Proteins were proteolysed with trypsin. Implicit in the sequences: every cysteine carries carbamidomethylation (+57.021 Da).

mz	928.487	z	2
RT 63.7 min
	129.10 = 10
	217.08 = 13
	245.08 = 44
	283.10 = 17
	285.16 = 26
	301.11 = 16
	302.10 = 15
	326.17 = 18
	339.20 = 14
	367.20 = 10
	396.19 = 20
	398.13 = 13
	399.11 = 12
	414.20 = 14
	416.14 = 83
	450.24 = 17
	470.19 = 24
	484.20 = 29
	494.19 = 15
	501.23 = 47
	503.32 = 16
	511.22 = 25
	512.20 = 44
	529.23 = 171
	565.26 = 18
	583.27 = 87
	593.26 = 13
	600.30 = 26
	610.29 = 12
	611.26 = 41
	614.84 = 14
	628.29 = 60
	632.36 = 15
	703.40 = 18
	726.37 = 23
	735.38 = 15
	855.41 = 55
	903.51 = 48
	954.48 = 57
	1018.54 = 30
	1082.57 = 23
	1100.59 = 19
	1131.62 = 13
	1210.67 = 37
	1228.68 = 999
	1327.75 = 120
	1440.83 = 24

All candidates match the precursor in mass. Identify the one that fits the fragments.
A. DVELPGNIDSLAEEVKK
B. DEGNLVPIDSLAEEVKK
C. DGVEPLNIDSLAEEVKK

Answer: B
In terms of matched b and y ions, the counts are 6 for A, 15 for B and 6 for C.

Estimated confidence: 0.99
Fragment matches: y1-H2O (129.10) | a2 (217.08) | b2 (245.08) | internal EGN-H2O (283.10) | internal GNL (285.16) | internal EGN (301.11) | b3 (302.10) | internal PID (326.17) | b4-H2O (398.13) | b4-NH3 (399.11) | internal EGNL (414.20) | b4 (416.14) | a5 (501.23) | y4 (503.32) | b5-H2O (511.22) | b5-NH3 (512.20) | b5 (529.23) | a6 (600.30) | b6-H2O (610.29) | b6-NH3 (611.26) | y11++ (614.84) | b6 (628.29) | y5 (632.36) | y6 (703.40) | y8 (903.51) | y9 (1018.54) | y10 (1131.62) | y11-H2O (1210.67) | y11 (1228.68) | y12 (1327.75) | y13 (1440.83)